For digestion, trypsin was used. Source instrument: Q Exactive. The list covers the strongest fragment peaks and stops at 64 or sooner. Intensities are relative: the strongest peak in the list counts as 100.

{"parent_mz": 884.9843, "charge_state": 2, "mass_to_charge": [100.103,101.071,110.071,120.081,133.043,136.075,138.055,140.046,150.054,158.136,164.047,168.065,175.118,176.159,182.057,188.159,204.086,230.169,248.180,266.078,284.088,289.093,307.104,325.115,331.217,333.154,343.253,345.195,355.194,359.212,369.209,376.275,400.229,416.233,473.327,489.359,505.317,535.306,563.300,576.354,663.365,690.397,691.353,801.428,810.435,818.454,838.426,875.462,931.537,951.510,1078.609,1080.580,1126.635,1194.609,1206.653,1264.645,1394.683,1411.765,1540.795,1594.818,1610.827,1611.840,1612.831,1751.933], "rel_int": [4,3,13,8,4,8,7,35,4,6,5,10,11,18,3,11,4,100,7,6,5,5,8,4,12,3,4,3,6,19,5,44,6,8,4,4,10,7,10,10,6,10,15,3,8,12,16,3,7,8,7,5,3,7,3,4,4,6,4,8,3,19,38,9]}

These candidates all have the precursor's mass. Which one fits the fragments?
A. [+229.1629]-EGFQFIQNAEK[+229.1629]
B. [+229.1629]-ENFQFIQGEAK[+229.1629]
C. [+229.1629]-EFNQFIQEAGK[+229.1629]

Choice A, [+229.1629]-EGFQFIQNAEK[+229.1629]. Matches (b and y ions) = 15 for A, 3 for B and 2 for C.

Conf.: 99%
Fragment annotation:
230.169 whole tag
376.275 y1
359.212 b1
838.426 b5
691.353 b4
818.454 y5
331.217 a1
690.397 y4
563.300 b3
576.354 y3
505.317 y2
951.510 b6
416.233 b2
810.435 a5
120.081 F immonium
535.306 a3
931.537 y6
1078.609 y7
663.365 a4
1264.645 b9
101.071 Q immonium
333.154 int. GFQ
801.428 y5-NH3
1206.653 y8